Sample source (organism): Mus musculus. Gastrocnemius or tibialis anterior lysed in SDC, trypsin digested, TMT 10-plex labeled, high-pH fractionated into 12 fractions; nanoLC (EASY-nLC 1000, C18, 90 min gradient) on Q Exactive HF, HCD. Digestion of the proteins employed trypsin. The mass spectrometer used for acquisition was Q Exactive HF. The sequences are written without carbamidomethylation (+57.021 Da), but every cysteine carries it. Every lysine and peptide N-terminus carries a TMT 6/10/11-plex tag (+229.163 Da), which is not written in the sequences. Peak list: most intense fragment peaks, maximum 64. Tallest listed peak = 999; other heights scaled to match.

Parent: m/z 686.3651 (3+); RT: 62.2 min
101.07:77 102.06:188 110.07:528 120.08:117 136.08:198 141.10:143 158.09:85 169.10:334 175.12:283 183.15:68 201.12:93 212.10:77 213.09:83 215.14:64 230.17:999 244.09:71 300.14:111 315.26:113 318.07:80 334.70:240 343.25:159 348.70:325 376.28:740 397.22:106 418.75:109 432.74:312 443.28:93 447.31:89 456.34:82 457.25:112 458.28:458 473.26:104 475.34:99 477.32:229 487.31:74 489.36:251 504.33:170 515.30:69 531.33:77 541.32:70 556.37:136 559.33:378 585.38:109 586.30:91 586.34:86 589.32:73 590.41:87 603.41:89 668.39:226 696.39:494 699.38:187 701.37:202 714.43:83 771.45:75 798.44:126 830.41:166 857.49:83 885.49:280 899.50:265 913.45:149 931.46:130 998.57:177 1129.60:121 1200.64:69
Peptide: LDTHPAMVTVLEM(+15.99)GAAR - tentative; or LDTHPAM(+15.99)VTVLEMGAAR - tentative
The fragments leave the site open.
Protein match: Heat shock protein 75 kDa, mitochondrial (Trap1, Q9CQN1)
Species: Mus musculus
Neutral mass: 2056.073 Da
Fragment matches under the best match:
175.12  y1
343.25  b1
458.28  b2
559.33  b3
696.39  b4
348.70  b4(2+)
397.22  b5(2+)
432.74  b6(2+)
158.09  y1-NH3
457.25  y5-CH4SO
586.30  y6-CH4SO
699.38  y7-CH4SO
798.44  y8-CH4SO
899.50  y9-CH4SO
998.57  y10-CH4SO
1129.60  y11-CH4SO
1200.64  y12-CH4SO
541.32  b3-H2O
589.32  b9-H2O(2+)
315.26  a1
531.33  a3
668.39  a4
300.14  internal PAM
102.06  imm(E)
110.07  imm(H)
230.17  cleaved tag
Likely also present: DQLDETVNVEPLTK [z=3] - y1 376.28, b2 473.26, y2 477.32, b3 586.34, y3 590.41, b4 701.37, b5 830.41, b6 931.46